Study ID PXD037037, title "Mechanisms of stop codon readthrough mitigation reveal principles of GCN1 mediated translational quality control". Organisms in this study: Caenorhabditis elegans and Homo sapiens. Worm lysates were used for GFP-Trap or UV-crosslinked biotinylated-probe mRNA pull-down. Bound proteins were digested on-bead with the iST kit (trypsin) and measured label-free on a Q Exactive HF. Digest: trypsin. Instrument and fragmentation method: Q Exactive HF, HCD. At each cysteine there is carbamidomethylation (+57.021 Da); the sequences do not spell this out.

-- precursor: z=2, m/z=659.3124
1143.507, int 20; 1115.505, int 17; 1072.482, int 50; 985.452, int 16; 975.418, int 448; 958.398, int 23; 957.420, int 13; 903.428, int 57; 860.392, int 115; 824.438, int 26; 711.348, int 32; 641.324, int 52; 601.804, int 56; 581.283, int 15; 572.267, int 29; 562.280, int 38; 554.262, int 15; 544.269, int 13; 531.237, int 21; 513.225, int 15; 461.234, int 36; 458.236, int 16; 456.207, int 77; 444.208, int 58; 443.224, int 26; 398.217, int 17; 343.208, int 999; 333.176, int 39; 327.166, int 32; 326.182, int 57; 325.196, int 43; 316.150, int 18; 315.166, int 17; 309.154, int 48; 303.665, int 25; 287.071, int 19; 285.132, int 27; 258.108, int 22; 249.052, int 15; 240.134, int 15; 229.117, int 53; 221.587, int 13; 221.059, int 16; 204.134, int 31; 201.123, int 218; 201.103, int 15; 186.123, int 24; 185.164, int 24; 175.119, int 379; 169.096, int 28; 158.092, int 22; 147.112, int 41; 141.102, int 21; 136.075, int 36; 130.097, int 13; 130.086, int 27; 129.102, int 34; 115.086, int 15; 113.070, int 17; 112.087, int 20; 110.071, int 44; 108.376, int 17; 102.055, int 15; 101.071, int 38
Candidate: DISCLN[+0.9840]RDPAR
Probability correct: 35%
Alternative assignments: n/a
Annotation:
mz,ion
112.087,immonium R-NH3
141.102,int(PA-CO)
158.092,y1-NH3
169.096,int(PA)
175.119,y1
201.123,a2
229.117,b2
316.150,b3
325.196,y3-H2O
326.182,y3-NH3
343.208,y3
458.236,y4
601.804,y10++
711.348,y6-H2O
824.438,y7-H2O
860.392,b7
958.398,b8-NH3
975.418,b8
985.452,y8-NH3
1143.507,b10